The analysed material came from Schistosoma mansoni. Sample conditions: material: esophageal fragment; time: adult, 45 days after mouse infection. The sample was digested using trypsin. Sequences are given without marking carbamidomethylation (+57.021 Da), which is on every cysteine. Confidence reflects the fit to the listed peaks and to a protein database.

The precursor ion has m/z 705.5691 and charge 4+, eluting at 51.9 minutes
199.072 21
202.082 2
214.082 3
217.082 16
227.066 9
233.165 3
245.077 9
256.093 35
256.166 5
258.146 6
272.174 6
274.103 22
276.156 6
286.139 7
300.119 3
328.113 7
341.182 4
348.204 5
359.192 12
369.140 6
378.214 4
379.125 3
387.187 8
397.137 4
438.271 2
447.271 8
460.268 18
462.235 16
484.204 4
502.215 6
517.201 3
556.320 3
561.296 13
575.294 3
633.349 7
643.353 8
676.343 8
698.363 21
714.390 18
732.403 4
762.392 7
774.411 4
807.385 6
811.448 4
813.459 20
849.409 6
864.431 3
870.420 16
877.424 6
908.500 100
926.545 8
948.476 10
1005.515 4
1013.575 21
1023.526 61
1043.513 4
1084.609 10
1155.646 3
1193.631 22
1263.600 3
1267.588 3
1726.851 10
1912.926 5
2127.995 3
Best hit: EDTSSGNSEWIEETRLDGHTDWVR
ID confidence: fairly high, 90%
Other candidates: none close
Elemental formula: C118H175N35O46
Mass error: +1.5 ppm
Observed mass: 2818.247 Da
Ions assigned:
m/z 460.268: y3
m/z 870.420: y7
m/z 217.082: a2
m/z 1726.851: y14
m/z 227.066: b2-H2O
m/z 245.077: b2
m/z 676.343: y5
m/z 328.113: b3-H2O
m/z 807.385: y13++
m/z 1912.926: y15
m/z 575.294: y4